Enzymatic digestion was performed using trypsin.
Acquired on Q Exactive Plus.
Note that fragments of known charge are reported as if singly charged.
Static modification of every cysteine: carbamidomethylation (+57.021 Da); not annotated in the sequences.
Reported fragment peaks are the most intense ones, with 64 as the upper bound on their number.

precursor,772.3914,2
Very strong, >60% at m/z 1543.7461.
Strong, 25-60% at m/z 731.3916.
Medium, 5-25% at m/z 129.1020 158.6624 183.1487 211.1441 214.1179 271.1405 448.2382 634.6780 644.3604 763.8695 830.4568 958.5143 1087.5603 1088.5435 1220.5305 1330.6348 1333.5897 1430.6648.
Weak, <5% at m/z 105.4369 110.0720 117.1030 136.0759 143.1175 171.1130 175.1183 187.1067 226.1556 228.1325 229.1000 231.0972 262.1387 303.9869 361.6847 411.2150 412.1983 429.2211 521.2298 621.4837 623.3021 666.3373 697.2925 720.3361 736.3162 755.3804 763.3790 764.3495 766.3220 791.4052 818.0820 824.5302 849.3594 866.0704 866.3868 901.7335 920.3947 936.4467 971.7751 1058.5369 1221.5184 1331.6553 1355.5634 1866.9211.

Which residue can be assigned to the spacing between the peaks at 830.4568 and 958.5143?
The gap comes to 128.0575. The residue that fits is glutamine (Q), residue mass 128.0586.

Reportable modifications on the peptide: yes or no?
Negative.

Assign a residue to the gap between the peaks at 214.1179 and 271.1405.
Taking the difference yields 57.0226, in agreement with glycine (G), residue mass 57.0215.

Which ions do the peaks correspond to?
129.10 y1-H2O+
214.12 b2+
262.14 y2+
271.14 b3+
448.24 y4+
644.36 y6+
697.29 b6-NH3+
731.39 y7+
763.38 precursor-H2O++
763.87 precursor-NH3++
830.46 y8+
958.51 y9+
1087.56 y10+

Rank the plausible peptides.
VNGWEQVSPVSVDK [secure]

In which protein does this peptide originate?
Intermembrane lipid transfer protein VPS13D (VPS13D, Q5THJ4), residues 2976 to 2989.

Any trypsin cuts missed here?
No site was missed.